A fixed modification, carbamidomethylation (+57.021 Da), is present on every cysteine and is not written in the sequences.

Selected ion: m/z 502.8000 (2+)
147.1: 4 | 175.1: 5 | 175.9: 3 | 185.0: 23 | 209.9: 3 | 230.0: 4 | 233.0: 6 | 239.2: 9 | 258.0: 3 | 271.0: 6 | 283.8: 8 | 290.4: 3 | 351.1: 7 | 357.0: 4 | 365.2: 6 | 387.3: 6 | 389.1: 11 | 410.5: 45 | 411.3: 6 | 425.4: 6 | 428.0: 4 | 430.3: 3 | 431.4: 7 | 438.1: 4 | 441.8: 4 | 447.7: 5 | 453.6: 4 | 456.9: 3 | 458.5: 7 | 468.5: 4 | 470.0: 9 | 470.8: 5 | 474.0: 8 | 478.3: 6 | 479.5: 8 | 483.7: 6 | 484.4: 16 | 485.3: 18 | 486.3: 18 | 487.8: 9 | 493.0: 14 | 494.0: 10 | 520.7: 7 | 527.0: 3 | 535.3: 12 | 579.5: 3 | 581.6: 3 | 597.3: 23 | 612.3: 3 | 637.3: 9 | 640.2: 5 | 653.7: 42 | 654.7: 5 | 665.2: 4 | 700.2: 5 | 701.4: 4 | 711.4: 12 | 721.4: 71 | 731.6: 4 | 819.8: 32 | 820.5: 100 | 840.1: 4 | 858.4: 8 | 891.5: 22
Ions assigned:
m/z 147.1: y1
m/z 365.2: y3
m/z 478.3: y4
m/z 535.3: y5
m/z 721.4: y6
m/z 820.5: y7
m/z 410.5: y7++
m/z 891.5: y8
m/z 185.0: b2
m/z 470.0: b4
m/z 640.2: b6
m/z 711.4: b7
m/z 858.4: b8
Possible identities:
1. IAVWGLAFK - firm
PTMs: none
Molecular formula: C51H77N11O10
Monoisotopic mass: 1003.5855 Da
From protein: UDP-glucose 6-dehydrogenase (Amuc_1435, B2UKY4)
Location: 315-323
Stretches of unproven order: none

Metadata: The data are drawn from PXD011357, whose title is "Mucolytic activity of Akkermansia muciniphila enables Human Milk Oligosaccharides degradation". Species sampled: Akkermansia muciniphila ATCC BAA-835. The sample: strain: Muc T (ATCC BAA-835); material: cells; genotype: wild type; medium: basal medium with 0.5% purified mucin; time: 15 h. Protease: trypsin. Spectra were acquired by CID fragmentation; the instrument was LTQ Orbitrap. MS2 resolution: low (0.5 m/z tolerance).